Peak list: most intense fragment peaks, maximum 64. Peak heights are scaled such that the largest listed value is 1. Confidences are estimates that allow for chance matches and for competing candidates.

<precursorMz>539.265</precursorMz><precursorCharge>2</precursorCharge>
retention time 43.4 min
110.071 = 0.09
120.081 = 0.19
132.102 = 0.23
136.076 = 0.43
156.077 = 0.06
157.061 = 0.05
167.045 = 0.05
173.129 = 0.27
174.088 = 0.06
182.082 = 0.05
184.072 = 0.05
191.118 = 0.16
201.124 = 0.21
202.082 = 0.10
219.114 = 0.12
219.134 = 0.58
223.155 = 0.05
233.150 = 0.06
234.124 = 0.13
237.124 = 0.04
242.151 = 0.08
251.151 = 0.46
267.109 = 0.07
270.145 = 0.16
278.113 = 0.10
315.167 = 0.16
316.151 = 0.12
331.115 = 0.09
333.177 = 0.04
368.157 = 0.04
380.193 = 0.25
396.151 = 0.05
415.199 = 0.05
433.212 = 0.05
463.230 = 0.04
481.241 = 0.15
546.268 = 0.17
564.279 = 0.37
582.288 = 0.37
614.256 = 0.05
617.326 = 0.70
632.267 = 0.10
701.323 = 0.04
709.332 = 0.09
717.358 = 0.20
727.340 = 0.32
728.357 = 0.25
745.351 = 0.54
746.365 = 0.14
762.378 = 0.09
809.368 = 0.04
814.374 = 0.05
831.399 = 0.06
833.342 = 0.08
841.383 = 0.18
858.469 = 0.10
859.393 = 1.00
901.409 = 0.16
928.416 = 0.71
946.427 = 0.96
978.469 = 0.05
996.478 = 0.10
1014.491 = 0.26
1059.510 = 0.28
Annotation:
  132.102 y1
  219.134 y2
  333.177 y3
  251.151 b2
  380.193 b3
  481.241 b4
  582.288 b5
  745.351 b6
  859.393 b7
  946.427 b8
  201.124 y2-H2O
  315.167 y3-H2O
  316.151 y3-NH3
  809.368 y7-H2O
  463.230 b4-H2O
  564.279 b5-H2O
  727.340 b6-H2O
  841.383 b7-H2O
  928.416 b8-H2O
  223.155 a2
  717.358 a6
  831.399 a7
  174.088 int NS-CO
  184.072 int NS-H2O
  202.082 int NS
  267.109 int HE
  278.113 int YN
  368.157 int HET
  110.071 Imm-H
  136.076 Imm-Y
Best match: IHETTYNSI
ID confidence: secure
Modified residues: none
Matched intensity: 65%
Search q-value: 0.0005
Observed mass: 1076.515 Da

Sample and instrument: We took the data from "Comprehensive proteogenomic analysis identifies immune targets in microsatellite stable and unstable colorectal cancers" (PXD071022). The sample was taken from Homo sapiens. The sample: material: primary tumor tissue (colon); clinical group: colorectal adenocarcinoma; extract: HLA class I peptides (W6/32 immunoprecipitation). The peptides under study were measured in the absence of a protease digestion step. Spectra from Orbitrap Ascend.